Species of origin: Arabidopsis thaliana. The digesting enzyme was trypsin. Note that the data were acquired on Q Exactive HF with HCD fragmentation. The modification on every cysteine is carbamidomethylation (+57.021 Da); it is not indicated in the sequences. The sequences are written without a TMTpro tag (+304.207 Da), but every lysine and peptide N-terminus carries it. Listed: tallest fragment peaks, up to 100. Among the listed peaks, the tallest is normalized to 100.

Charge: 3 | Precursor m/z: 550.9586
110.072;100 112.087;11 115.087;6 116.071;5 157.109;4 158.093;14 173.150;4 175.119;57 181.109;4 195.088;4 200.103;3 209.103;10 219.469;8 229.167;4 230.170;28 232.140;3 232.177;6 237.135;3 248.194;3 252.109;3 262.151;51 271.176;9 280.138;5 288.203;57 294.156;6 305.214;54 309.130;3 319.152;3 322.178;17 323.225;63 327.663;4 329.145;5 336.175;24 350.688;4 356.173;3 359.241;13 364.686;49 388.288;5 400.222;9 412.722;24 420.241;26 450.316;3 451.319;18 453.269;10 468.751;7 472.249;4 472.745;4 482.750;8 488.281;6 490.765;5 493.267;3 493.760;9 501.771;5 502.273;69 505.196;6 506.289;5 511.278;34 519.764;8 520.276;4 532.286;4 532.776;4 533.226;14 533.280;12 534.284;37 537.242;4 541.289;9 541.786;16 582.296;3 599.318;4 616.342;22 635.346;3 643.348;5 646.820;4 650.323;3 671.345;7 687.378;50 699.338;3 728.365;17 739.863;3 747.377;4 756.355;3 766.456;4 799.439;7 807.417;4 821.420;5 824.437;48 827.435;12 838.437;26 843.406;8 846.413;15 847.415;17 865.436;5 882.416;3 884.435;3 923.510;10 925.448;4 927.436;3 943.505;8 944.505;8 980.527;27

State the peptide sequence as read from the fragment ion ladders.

A precursor at m/z 550.9586 with charge 3+ means a neutral mass of 1649.854 Da.

y series | from C-terminus | start H2O + H+ (19.018):
y1 175.119: +156.101 = R
y2 288.203: +113.084 = L/I
y3 359.241: +71.038 = A
y4 488.281: +129.040 = E
y5 616.342: +128.061 = Q
y6 687.378: +71.036 = A
y7 824.437: +137.059 = H
y8 923.510: +99.073 = V
y9 980.527: +57.017 = G
Going from the last y ion to the whole peptide (MH+): 670.33 = unidentified residues

b series, reading in from the N-terminus, initial value a proton (1.007):
b1 420.241: +419.234 = D with the terminal +304.21
b2 534.284: +114.043 = N
b3 671.345: +137.061 = H
b4 728.365: +57.020 = G
b5 827.435: +99.070 = V

We match the spectrum to DNHGVHAQEALR, calculated mass 1649.856 Da. Note that the steps do not separate L from I.

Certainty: 99%
Fragment assignments: 110.07 imm. H, 112.09 imm. R-NH3, 157.11 y1-H2O, 158.09 y1-NH3, 175.12 y1, 181.11 HA-CO internal, 195.09 HG internal, 200.10 AQ internal, 209.10 HA internal, 237.14 VH internal, 252.11 NH internal, 271.18 y2-NH3, 288.20 y2, 294.16 HGV internal, 305.21 cleaved tag, 309.13 NHG internal, 327.66 b3-NH3++, 329.15 AQE internal, 336.18 b3++, 356.17 b4-NH3++, 359.24 y3, 364.69 b4++, 412.72 y7++, 420.24 b1, 482.75 b6++, 488.28 y4, 490.77 y9++, 506.29 a2, 534.28 b2, 582.30 b8++, 599.32 y5-NH3, 616.34 y5, 643.35 a3, 646.82 b9++, 671.35 b3, 687.38 y6, 728.37 b4, 799.44 a5, 807.42 y7-NH3, 824.44 y7, 827.44 b5, 923.51 y8, 980.53 y9